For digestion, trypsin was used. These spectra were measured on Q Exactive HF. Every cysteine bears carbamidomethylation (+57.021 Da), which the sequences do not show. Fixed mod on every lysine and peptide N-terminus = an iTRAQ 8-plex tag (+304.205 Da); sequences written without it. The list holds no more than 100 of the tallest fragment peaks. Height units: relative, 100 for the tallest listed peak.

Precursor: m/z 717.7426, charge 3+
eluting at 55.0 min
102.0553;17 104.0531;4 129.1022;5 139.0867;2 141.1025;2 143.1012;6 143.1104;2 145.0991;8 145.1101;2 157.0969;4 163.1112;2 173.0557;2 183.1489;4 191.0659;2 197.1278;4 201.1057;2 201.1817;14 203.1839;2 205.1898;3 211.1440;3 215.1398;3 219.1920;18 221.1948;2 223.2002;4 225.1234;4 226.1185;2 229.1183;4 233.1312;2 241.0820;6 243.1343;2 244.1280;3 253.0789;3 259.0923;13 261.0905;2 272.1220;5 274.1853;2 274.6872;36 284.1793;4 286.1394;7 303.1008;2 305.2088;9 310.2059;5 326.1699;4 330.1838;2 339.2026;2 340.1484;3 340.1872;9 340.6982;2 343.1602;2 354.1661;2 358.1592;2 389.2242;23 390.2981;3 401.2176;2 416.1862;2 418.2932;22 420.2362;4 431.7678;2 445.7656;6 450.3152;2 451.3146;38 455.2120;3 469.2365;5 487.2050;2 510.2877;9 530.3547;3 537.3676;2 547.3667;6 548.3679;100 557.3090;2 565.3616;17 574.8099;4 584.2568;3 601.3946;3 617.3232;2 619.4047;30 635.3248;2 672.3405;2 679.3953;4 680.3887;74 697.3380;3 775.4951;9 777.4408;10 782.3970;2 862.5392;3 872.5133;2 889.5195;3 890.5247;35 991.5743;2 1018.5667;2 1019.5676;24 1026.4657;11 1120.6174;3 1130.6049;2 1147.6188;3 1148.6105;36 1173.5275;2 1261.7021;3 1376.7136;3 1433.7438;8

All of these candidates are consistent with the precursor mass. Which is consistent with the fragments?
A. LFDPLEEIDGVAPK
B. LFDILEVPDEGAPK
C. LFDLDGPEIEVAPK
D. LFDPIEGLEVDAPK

A, peptide LFDPLEEIDGVAPK. b and y ions matched to peaks: 17 for A, 8 for B, 9 for C and 12 for D.

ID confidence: 0.99
Ions assigned: 451.31 y1, 548.37 y2, 274.69 y2++, 619.40 y3, 310.21 y3++, 775.50 y5, 445.77 y6++, 418.29 b1, 565.36 b2, 680.39 b3, 777.44 b4, 890.52 b5, 1019.57 b6, 1148.61 b7, 1261.70 b8, 1376.71 b9, 1433.74 b10, 530.35 y2-H2O, 601.39 y3-H2O, 872.51 b5-H2O, 1130.60 b7-H2O, 390.30 a1, 537.37 a2, 991.57 a6, 1120.62 a7, 129.10 int. GV-CO, 157.10 int. GV, 173.06 int. DG, 183.15 int. PL-CO, 211.14 int. PL, 215.14 int. LE-CO, 225.12 int. LE-H2O, 229.12 int. ID, 241.08 int. EE-H2O, 243.13 int. LE, 259.09 int. EE, 272.12 int. DGV, 286.14 int. IDG, 326.17 int. DPL, 340.15 int. EID-H2O, 340.19 int. PLE, 343.16 int. DGVA, 358.16 int. EID, 455.21 int. DPLE, 697.34 int. PLEEID, 102.06 Imm-E, 305.21 whole tag